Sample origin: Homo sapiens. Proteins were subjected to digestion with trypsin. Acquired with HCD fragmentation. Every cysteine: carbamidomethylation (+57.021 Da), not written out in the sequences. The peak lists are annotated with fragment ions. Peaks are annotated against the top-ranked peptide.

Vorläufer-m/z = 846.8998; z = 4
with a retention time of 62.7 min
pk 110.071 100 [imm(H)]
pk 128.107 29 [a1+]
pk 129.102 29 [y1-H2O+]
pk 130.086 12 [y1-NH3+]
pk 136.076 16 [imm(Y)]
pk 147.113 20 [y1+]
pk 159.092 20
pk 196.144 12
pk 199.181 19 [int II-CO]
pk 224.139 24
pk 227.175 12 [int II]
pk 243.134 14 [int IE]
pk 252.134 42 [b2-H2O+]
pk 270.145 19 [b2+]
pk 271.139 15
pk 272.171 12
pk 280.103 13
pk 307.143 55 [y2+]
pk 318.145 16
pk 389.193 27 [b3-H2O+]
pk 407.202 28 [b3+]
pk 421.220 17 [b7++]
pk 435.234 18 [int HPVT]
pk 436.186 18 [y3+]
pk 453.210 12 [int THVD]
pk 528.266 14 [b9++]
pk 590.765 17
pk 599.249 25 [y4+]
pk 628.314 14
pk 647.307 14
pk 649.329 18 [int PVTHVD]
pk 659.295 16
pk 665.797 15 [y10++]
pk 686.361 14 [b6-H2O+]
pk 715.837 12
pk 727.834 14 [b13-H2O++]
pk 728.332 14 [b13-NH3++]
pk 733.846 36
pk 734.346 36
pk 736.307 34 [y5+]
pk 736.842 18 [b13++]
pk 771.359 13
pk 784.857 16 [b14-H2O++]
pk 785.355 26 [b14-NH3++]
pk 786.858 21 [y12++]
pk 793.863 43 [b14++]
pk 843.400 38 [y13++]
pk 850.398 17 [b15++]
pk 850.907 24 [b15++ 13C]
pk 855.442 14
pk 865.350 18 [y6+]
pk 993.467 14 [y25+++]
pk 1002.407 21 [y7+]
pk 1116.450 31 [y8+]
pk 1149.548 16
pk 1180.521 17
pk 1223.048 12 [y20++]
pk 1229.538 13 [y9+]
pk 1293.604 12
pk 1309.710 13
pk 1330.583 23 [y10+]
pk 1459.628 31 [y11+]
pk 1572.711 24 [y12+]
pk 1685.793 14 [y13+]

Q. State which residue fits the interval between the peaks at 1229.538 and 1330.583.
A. Difference 101.045, in line with threonine (T) (residue mass 101.048).

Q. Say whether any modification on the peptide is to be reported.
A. Modified: yes (acetylation on the N-terminus).

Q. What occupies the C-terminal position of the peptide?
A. K, lysine.

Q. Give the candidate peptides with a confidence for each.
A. (+42.01)-LNHPVTHVDQSSDNIIIETLNHEHYECK - 0.99

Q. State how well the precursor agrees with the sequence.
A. Theory gives m/z 846.9033; the error is then -4.1 ppm.

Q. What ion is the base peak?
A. The peak at m/z 110.071 is the ion imm(H), which here means the immonium ion of histidine.